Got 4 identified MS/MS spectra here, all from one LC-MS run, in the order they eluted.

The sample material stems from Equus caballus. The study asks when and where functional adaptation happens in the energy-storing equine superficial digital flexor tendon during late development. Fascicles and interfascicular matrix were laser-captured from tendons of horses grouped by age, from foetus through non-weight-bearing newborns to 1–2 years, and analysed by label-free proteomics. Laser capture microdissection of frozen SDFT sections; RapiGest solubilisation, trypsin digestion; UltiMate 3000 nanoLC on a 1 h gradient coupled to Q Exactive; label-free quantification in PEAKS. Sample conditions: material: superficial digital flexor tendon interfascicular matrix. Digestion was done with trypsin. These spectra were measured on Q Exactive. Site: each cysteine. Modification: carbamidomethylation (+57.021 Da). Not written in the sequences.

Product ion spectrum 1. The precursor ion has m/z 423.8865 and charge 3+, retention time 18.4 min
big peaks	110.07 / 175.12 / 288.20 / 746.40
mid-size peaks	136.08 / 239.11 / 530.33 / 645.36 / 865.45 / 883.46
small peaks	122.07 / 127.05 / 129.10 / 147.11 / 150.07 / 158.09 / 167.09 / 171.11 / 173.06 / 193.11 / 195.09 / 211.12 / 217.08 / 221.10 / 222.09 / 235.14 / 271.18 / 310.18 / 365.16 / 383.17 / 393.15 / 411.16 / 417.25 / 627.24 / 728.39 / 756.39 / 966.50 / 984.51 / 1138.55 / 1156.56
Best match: IGDTHTDIELR (99%)
From protein: Collagen alpha-1(XIV) chain (COL14A1, A0A9L0RD15)
Stretches of unproven order: none
Peak annotations: 110.07 imm. H | 158.09 y1-NH3 | 171.11 b2 | 173.06 internal GD | 175.12 y1 | 211.12 internal TH-CO | 217.08 internal DT | 221.10 internal TH-H2O | 239.11 internal TH | 271.18 y2-NH3 | 288.20 y2 | 411.16 internal GDTH | 417.25 y3 | 530.33 y4 | 645.36 y5 | 728.39 y6-H2O | 746.40 y6 | 865.45 y7-H2O | 883.46 y7 | 966.50 y8-H2O | 984.51 y8 | 1138.55 y10-H2O | 1156.56 y10

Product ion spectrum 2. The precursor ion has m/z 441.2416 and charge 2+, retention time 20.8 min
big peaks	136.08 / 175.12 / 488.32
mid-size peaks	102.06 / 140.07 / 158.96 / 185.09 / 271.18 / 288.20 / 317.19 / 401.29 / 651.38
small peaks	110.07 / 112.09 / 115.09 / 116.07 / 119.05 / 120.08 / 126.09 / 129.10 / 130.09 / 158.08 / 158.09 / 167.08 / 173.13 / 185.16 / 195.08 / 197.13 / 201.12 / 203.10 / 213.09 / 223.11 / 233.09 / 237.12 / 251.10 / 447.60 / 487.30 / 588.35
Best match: ETYSLLR (98%)
From protein: Plectin (PLEC, A0A9L0RSR0)
Stretches of unproven order: E1-T2
Peak annotations: 102.06 a1 | 112.09 imm. R-NH3 | 136.08 imm. Y | 158.09 y1-NH3 | 173.13 internal SL-CO | 175.12 y1 | 201.12 internal SL | 203.10 a2 | 213.09 b2-H2O | 223.11 internal YS-CO | 233.09 internal YS-H2O | 251.10 internal YS | 271.18 y2-NH3 | 288.20 y2 | 317.19 y5-H2O++ | 401.29 y3 | 488.32 y4 | 651.38 y5

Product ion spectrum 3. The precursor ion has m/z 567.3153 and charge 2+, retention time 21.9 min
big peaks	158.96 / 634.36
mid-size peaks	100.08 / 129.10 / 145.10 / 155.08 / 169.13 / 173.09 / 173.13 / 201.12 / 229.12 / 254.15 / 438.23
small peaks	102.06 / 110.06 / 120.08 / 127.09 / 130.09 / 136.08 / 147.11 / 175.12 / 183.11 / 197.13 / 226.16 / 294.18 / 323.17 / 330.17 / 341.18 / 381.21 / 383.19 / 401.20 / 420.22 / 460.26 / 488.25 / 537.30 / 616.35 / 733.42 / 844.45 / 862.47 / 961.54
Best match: ATVEVPVGSFK (99%)
From protein: Plectin (PLEC, A0A9L0RSR0)
Stretches of unproven order: A1-T2
Peak annotations: 102.06 imm. E | 120.08 imm. F | 129.10 y1-H2O | 130.09 y1-NH3 | 145.10 a2 | 147.11 y1 | 155.08 b2-H2O | 169.13 internal VP-CO | 173.09 b2 | 173.13 internal TV-CO | 183.11 internal TV-H2O | 197.13 internal VP | 201.12 internal TV | 229.12 internal VE | 254.15 b3-H2O | 294.18 y2 | 330.17 internal TVE | 341.18 internal PVGS | 381.21 y3 | 383.19 b4-H2O | 401.20 b4 | 420.22 y4-H2O | 438.23 y4 | 488.25 internal PVGSF | 537.30 y5 | 616.35 y6-H2O | 634.36 y6 | 733.42 y7 | 844.45 y8-H2O | 862.47 y8 | 961.54 y9

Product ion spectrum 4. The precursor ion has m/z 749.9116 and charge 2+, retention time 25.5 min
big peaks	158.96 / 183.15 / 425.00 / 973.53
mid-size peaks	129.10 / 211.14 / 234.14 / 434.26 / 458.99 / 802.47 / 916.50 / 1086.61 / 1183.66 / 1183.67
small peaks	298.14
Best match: DSIPLGNGPTLSLSK (99%)
From protein: Basal cell adhesion molecule (BCAM, A0A9L0SUV9)
Stretches of unproven order: D1-I3, G8-L11, S12-L13, S14-K15
Peak annotations: 129.10 y1-H2O | 234.14 y2 | 298.14 b3-H2O | 434.26 y4 | 802.47 y8 | 916.50 y9 | 973.53 y10 | 1086.61 y11 | 1183.67 y12